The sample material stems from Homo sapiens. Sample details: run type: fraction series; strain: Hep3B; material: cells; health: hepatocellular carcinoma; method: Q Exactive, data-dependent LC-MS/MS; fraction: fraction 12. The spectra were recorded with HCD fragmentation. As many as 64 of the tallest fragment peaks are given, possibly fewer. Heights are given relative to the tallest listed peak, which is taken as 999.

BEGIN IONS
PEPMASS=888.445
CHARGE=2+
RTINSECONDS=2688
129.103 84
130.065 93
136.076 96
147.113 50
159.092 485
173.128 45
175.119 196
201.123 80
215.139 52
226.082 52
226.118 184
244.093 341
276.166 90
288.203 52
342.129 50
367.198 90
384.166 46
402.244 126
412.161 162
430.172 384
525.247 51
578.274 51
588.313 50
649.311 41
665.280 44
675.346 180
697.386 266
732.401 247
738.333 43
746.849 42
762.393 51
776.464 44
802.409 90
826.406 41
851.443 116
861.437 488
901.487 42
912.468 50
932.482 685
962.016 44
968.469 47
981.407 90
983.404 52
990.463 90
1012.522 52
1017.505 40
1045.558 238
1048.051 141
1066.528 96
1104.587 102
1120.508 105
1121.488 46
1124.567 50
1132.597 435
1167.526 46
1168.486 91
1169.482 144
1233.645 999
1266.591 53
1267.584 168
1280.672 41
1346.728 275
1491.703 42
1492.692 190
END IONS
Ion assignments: 175.119: y(1) +R; 276.166: y(2) +T; 732.401: y(6); 861.437: y(7) +E; 932.482: y(8) +A; 1045.558: y(9) +L; 1132.597: y(10) +S; 1233.645: y(11) +T; 1346.728: y(12) +I; 244.093: b(2) +EN; 430.172: b(3) +W; 226.082: b(2)-H2O; 412.161: b(3)-H2O; 525.247: b(4)-H2O; 826.406: b(7)-H2O; 173.128: internal SL-CO; 201.123: internal SL; 215.139: internal IT; 159.092: immonium W
Call: ENWITSLAESQLQTR [secure, 99%]
Modifications: none; Chemical formula: C76H122N22O27; Monoisotopic mass: 1774.8850 Da; Cleavages seen: 10 of 14; Residues the ladder does not order: E1-N2, S10-Q13